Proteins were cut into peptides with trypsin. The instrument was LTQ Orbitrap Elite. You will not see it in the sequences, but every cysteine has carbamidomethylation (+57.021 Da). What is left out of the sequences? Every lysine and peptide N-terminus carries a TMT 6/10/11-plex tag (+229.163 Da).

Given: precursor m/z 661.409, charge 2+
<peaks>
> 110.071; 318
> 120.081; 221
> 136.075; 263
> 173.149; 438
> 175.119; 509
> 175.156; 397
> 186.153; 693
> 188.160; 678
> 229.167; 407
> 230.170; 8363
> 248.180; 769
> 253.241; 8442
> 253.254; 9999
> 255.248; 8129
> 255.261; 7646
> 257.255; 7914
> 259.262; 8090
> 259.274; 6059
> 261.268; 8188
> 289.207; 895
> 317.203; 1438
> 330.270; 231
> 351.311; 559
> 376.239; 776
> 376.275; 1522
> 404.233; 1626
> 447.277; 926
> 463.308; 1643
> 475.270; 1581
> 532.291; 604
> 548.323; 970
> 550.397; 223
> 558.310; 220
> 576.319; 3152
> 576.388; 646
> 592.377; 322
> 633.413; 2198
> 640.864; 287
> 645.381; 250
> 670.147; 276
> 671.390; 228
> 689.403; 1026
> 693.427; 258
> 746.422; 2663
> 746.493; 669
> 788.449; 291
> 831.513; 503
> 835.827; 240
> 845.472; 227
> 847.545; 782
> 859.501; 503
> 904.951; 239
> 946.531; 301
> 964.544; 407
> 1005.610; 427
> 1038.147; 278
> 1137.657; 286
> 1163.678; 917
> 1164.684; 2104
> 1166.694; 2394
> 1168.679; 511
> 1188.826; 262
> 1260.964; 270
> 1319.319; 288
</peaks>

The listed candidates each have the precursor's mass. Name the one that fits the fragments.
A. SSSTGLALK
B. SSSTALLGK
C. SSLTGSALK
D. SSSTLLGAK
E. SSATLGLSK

The peptide is SSATLGLSK (E). Matched b and y ions stand at 5 for A, 5 for B, 5 for C, 5 for D and 15 for E.

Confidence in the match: near certain, 99%
Peak annotations: y1 = 376.28, y2 = 463.31, y3 = 576.39, y4 = 633.41, y5 = 746.49, y6 = 847.55, y8 = 1005.61, b1 = 317.20, b2 = 404.23, b3 = 475.27, b4 = 576.32, b5 = 689.40, b6 = 746.42, b7 = 859.50, b8 = 946.53, b4-18 = 558.31, b5-18 = 671.39, a1 = 289.21, a2 = 376.24, a3 = 447.28, a4 = 548.32, a7 = 831.51, intact tag = 230.17